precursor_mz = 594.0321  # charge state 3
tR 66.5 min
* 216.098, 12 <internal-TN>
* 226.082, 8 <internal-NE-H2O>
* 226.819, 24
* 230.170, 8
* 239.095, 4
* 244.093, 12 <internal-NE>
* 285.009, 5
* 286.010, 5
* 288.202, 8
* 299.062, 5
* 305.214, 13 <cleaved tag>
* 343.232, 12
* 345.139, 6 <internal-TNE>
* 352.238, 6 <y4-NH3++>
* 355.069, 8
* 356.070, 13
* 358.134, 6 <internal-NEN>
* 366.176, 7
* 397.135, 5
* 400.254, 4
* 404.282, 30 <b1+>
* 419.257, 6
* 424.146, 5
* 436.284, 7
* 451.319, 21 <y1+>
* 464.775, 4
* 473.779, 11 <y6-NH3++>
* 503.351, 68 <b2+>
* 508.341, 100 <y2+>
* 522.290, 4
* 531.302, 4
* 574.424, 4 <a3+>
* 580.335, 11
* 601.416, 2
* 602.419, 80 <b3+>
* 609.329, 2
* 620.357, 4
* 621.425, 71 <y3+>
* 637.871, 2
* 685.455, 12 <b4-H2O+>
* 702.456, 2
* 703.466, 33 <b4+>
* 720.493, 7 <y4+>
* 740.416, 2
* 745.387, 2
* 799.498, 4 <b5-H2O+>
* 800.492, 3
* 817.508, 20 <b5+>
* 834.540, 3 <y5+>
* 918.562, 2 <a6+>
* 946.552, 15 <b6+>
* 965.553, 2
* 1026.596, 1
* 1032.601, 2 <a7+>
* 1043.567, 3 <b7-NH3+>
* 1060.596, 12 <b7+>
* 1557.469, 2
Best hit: (tmtpro)-VVVTNENVLGK(tmtpro)
Estimated confidence: secure
Chemical formula: C67[13C]14H140N16[15N]4O23 | Precursor error: -0.4 ppm | Share of listed intensity explained: 77% | Backbone bonds with an ion: 10 of 10 | Measured neutral mass: 1779.074 Da

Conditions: enzyme=trypsin. Measurements were performed with Orbitrap Fusion Lumos as the instrument.